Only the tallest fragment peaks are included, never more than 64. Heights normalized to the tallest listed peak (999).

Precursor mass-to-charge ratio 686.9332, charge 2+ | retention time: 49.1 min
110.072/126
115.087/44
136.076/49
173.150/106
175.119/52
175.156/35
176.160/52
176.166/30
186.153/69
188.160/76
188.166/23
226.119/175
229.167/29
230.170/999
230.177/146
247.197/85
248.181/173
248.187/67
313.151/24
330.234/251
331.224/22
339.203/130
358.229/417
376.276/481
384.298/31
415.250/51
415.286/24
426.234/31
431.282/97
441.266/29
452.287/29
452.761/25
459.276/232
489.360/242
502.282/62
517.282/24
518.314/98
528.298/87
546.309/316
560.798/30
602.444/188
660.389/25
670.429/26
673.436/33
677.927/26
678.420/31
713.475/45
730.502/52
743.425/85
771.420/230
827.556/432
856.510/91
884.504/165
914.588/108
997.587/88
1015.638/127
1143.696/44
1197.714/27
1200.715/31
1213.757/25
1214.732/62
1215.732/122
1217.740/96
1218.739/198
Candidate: [+229.1629]-QTSPQLLK[+229.1629]
Conf.: 0.99
Modified residues: a TMT 6/10/11-plex tag on the N-terminus and a TMT 6/10/11-plex tag on K8; Chemical formula: C56[13C]8H111N13[15N]2O17; Calculated mass: 1371.8491 Da; Mass error: +2.0 ppm; Matched intensity: 71%; Backbone bonds with an ion: 7 of 7; Protein match: Probable E3 ubiquitin-protein ligase HERC4 (HERC4, Q5GLZ8); Protein positions: 178-185
Marked peaks: internal PQ 226.119, tag ion 230.170, internal SPQ 313.151, a(1) 330.234, internal PQL 339.203, b(1) 358.229, y(1) 376.276, internal SPQL 426.234, a(2) 431.282, b(2)-H2O 441.266, internal PQLL 452.287, b(2) 459.276, y(2) 489.360, a(3) 518.314, b(3)-H2O 528.298, b(3) 546.309, y(3) 602.444, precursor-H2O²⁺ 677.927, precursor-NH3²⁺ 678.420, y(4)-NH3 713.475, y(4) 730.502, a(5) 743.425, b(5) 771.420, y(5) 827.556, a(6) 856.510, b(6) 884.504, y(6) 914.588, b(7) 997.587, y(7) 1015.638

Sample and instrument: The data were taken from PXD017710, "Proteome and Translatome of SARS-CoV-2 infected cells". Species sampled: Homo sapiens. Methanol/chloroform precipitation, urea lysis, LysC/trypsin digestion, C18 SepPak desalting, TMT labelling, pooling, high-pH reversed-phase fractionation (8 fractions); Q Exactive HF. Conditions of this sample: run type: fraction series; material: cells; fraction: 6. Digestion enzyme: trypsin. The mass spectrometer used was Q Exactive HF, with HCD as the fragmentation method.